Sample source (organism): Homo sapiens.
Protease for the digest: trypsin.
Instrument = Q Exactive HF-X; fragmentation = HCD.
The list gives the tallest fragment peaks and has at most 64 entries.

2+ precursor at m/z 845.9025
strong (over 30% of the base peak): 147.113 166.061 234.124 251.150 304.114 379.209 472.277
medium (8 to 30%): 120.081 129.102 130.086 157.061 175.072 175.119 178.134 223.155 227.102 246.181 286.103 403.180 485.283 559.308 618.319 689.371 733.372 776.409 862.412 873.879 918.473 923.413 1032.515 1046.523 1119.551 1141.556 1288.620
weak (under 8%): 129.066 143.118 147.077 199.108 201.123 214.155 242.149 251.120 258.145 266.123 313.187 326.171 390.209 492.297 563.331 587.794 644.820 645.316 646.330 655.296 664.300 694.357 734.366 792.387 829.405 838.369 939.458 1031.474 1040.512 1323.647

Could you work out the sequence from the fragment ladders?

Given a precursor m/z of 845.9025 and a charge of 2+, the neutral mass equals 1689.790 Da.

y series read C-terminus first; origin at water plus a proton (19.018):
y1 147.113: +128.095 = K
y ion 664.300: +517.187 = a gap, not read here
y ion 792.387: +128.087 = K
y ion 939.458: +147.071 = F
y ion 1040.512: +101.054 = T
y ion 1141.556: +101.044 = T
y ion 1288.620: +147.064 = F
The last y ion falls 402.18 short of MH+, which corresponds to a gap, not read here

b ions: N-terminus first, starting mass one proton (1.007):
b2 175.072: +174.065 = a gap (could be A + C, or S + S, in either order)
b3 304.114: +129.042 = E
b4 403.180: +99.066 = V

From these steps alone: {174.065}EVFTTFK{517.187}K.

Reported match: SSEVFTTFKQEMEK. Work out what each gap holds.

174.065: SS, 174.064 by calculation
517.187: QEME, 517.184 by calculation
The peptide's calculated mass is 1689.792 Da.

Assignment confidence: 99%
Ion assignments:
Imm-F 120.081
y1-H2O 129.102
y1-NH3 130.086
a2 147.077
y1 147.113
b2-H2O 157.061
b2 175.072
y2-H2O 258.145
b3-H2O 286.103
b3 304.114
b4 403.180
y10++ 644.820
y10++ isotope 645.316
y5 664.300
y11++ 694.357
y6 792.387
y7 939.458
y8 1040.512
y9 1141.556
y10 1288.620